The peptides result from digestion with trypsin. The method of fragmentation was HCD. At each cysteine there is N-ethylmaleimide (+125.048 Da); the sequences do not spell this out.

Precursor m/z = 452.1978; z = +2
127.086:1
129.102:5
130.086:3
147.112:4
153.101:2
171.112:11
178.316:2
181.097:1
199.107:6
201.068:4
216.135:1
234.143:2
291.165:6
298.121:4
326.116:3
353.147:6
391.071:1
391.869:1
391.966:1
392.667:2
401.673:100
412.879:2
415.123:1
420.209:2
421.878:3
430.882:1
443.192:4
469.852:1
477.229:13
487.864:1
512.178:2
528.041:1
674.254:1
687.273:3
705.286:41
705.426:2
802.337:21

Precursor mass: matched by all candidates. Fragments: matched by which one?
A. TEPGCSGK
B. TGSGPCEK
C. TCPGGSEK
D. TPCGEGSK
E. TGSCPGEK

Selected: D, TPCGEGSK.

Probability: 99%
Assignments:
147.112 y1 +K
234.143 y2 +S
291.165 y3 +G
420.209 y4 +E
477.229 y5 +G
705.286 y6 +C
353.147 y6++
802.337 y7 +P
401.673 y7++
199.107 b2 +TP
129.102 y1-H2O
130.086 y1-NH3
216.135 y2-H2O
687.273 y6-H2O
392.667 y7-H2O++
181.097 b2-H2O
171.112 a2
443.192 parent-H2O++
298.121 internal-PC-CO
326.116 internal-PC
512.178 internal-PCGE